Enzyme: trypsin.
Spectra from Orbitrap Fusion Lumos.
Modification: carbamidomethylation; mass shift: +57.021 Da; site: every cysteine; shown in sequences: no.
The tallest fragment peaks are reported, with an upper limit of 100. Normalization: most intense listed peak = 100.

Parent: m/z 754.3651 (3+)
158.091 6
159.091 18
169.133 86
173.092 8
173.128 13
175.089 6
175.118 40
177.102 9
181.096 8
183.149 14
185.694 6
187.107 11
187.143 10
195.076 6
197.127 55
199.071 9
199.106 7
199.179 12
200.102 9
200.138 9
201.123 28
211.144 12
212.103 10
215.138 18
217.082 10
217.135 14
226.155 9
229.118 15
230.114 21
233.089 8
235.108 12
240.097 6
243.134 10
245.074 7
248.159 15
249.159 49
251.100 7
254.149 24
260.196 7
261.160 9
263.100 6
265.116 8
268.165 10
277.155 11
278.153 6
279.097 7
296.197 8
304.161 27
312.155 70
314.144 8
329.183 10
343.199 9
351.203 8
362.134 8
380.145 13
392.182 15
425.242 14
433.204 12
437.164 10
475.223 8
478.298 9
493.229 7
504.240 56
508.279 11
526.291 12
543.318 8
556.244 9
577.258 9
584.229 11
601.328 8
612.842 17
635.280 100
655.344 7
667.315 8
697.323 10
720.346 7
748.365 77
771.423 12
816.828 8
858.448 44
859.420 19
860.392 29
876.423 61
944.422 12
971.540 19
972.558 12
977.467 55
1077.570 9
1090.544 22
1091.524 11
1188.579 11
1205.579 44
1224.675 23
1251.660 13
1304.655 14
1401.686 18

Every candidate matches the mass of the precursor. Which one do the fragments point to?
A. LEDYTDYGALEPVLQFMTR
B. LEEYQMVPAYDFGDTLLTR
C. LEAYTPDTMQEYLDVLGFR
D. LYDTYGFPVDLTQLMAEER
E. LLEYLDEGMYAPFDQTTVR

LYDTYGFPVDLTQLMAEER (D). The counts of b and y ions that match are 2 for A, 2 for B, 2 for C, 14 for D and 2 for E.

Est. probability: 99%
Fragment matches: 158.09 -> y1-17; 175.12 -> y1; 249.16 -> a2; 277.16 -> b2; 304.16 -> y2; 312.16 -> int(PVD); 343.20 -> int(LTQ); 362.13 -> int(YDT-18); 380.15 -> int(YDT); 392.18 -> b3; 425.24 -> int(PVDL); 433.20 -> y3; 437.16 -> int(DTYG); 475.22 -> b4-18; 493.23 -> b4; 504.24 -> y4; 635.28 -> y5; 748.37 -> y6; 876.42 -> y7; 977.47 -> y8; 1090.54 -> y9; 1205.58 -> y10; 1304.66 -> y11